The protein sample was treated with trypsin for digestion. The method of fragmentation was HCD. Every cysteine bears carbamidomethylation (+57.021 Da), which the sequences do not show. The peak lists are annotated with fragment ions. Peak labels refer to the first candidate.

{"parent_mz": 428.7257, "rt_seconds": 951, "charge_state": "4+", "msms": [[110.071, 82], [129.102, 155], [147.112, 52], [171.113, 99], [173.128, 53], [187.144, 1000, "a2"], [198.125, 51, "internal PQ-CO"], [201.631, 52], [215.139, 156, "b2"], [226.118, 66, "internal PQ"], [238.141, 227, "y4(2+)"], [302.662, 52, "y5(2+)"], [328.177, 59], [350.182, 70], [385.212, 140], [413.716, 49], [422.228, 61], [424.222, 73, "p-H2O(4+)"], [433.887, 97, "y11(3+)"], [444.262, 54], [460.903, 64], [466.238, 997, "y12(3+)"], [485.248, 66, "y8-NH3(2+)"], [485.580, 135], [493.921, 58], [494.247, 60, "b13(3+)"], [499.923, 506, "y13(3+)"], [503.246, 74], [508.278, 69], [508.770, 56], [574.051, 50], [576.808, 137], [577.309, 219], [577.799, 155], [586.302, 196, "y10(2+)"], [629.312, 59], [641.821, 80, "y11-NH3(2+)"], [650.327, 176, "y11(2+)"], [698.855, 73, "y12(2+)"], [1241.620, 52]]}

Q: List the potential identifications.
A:
1. TITPQNAPREESRGR, 0.99

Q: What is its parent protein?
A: Bcl-2-associated transcription factor 1 (Bclaf1, Q8K019, Mus musculus), residues 303 to 317.